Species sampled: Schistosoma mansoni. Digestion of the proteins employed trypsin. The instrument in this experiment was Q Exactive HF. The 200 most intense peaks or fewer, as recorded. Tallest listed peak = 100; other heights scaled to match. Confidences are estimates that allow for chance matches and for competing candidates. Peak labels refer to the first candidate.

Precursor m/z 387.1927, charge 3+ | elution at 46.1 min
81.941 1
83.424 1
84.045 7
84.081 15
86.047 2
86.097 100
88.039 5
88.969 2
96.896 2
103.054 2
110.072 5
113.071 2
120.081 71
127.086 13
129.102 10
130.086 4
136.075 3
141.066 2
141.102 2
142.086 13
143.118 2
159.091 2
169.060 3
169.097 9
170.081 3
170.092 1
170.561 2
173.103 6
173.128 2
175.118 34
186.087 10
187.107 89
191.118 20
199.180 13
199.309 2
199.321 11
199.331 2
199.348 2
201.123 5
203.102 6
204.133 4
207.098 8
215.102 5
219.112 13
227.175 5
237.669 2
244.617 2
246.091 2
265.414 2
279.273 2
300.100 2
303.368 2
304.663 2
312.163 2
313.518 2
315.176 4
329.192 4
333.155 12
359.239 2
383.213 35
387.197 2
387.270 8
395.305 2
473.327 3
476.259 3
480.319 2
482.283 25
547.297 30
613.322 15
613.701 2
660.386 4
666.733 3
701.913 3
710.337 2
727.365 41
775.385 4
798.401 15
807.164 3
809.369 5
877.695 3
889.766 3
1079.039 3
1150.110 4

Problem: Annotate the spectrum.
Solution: y_1 (175.118) | y_3 (383.213) | y_4 (482.283) | y_5 (613.322) | y_6 (727.365) | y_7 (798.401) | b_2 (215.102) | y_6-NH3 (710.337) | a_1 (88.039) | a_2 (187.107) | AN internal (186.087) | FA-CO internal (191.118) | FA internal (219.112) | NM internal (246.091) | FAN internal (333.155) | imm. H (110.072) | imm. F (120.081)

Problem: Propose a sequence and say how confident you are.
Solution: DVFANMVAHR, 99%

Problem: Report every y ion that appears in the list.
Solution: y1, y3, y4, y5, y6 and y7.